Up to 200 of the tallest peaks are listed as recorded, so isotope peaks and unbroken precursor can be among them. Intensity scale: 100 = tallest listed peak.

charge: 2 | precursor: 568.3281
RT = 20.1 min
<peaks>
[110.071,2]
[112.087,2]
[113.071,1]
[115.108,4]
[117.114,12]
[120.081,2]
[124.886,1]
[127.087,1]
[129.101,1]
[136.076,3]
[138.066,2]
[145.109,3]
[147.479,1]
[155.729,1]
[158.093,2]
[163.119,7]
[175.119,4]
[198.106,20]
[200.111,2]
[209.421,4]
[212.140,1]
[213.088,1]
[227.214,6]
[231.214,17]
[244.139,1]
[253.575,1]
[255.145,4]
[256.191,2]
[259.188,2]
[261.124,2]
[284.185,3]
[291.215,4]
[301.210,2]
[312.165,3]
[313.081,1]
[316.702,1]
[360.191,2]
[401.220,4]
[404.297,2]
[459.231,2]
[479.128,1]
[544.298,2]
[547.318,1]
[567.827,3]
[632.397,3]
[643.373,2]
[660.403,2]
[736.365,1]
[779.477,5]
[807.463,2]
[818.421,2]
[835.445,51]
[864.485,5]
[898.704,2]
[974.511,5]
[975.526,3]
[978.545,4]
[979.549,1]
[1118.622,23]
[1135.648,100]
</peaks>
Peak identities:
  175.119 y1
  835.445 y7
  301.210 b1
  807.463 b5
  864.485 b6
  158.093 y1-NH3
  255.145 y2-NH3
  312.165 y3-NH3
  459.231 y4-NH3
  818.421 y7-NH3
  544.298 b3-NH3
  643.373 b4-NH3
  1135.648 parent
  360.191 int. PYV
  401.220 int. VFGP
  112.087 immonium R-NH3
  120.081 immonium F
  136.076 immonium Y
  145.109 whole tag
  115.108 reporter ion
  117.114 reporter ion
Sequence: (+144.10)-RPYVFGPR, 99%
Modifications: an iTRAQ 4-plex tag on the N-terminus; Molecular formula: C51[13C]3H82N15[15N]O11; Matched intensity: 60%; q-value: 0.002

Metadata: Species in the dataset: Triticum aestivum and Triticum turgidum subsp. durum. The sample: material: wholemeal flour (grain); extract: total extractable protein (50% 1-propanol, Tris-HCl, DTT), tryptic peptides; itraq mix: control cultivar (114, 116) and ATI-silenced line (115, 117). The protein sample was treated with trypsin for digestion. The measurements were made on Q Exactive HF.